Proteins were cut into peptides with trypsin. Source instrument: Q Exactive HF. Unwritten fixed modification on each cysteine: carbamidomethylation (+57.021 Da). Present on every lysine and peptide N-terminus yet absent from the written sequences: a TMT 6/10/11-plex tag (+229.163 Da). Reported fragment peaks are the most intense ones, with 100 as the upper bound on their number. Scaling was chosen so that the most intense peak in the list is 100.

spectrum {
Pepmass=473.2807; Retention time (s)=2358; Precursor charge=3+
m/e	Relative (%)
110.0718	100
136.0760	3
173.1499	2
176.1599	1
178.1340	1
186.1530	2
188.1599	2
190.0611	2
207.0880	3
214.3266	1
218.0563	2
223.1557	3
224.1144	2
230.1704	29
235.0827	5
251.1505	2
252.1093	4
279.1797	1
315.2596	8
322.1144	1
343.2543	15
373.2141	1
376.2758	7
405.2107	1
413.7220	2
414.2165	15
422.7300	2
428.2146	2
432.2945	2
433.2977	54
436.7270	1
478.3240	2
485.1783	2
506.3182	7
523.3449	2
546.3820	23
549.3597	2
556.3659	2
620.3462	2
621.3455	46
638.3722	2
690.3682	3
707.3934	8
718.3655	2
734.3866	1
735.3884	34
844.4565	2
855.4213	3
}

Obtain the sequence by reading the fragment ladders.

The neutral mass is 1416.820 Da for the 3+ precursor at m/z 473.2807.

We read the y series from the C-terminus, starting from water plus a proton (19.018):
y1 376.2758: +357.2580 = K(+229.16)
y2 433.2977: +57.0219 = G
y3 546.3820: +113.0843 = L/I
Beyond the last y ion, up to the whole peptide (MH+): 871.45 = an unread stretch

Reading from the N-terminal end, the b series starts at a proton (1.007):
b1 343.2543: +342.2470 = L/I with the terminal +229.16
b2 506.3182: +163.0639 = Y
b3 621.3455: +115.0273 = D
b4 735.3884: +114.0429 = N

Between the cleavages of b 735.3884 and y 546.3820, by the precursor mass: 137.06 = H

The matched sequence, LYDNHLGK, has a theoretical mass of 1416.813 Da. The mass differences alone cannot distinguish L from I.

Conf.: 0.99
Fragment annotation: 376.2758 is y1, 433.2977 is y2, 546.3820 is y3, 343.2543 is b1, 506.3182 is b2, 621.3455 is b3, 735.3884 is b4, 436.7270 is b5^2+, 718.3655 is b4-NH3, 855.4213 is b5-NH3, 428.2146 is b5-NH3^2+, 315.2596 is a1, 478.3240 is a2, 707.3934 is a4, 223.1557 is internal HL-CO, 224.1144 is internal NH-CO, 251.1505 is internal HL, 252.1093 is internal NH, 110.0718 is imm(H), 136.0760 is imm(Y), 230.1704 is intact tag